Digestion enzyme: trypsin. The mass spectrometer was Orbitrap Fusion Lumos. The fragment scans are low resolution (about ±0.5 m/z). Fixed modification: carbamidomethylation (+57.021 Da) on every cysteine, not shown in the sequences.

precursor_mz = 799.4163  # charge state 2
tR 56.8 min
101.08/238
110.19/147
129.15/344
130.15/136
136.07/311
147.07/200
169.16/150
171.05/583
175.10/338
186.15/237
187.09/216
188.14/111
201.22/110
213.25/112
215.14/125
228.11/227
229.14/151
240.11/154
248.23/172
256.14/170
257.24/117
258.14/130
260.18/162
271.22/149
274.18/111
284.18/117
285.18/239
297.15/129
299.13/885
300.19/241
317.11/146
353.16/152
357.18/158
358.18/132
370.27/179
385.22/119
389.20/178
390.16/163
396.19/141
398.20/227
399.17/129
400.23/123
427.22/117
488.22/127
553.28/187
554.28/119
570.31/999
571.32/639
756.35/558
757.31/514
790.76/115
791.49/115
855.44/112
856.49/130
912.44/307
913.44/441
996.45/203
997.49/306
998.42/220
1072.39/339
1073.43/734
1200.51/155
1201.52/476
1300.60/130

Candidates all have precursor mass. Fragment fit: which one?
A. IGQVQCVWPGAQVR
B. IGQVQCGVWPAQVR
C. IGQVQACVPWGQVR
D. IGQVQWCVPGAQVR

Option B. Number of matched b and y ions: 8 for A, 11 for B, 9 for C and 7 for D.

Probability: 99%
Annotated peaks: 175.10 = y_1, 274.18 = y_2, 570.31 = y_5, 756.35 = y_6, 855.44 = y_7, 912.44 = y_8, 1072.39 = y_9, 1200.51 = y_10, 171.05 = b_2, 299.13 = b_3, 398.20 = b_4, 256.14 = y_2-H2O, 385.22 = y_3-NH3, 553.28 = y_5-NH3, 271.22 = a_3, 370.27 = a_4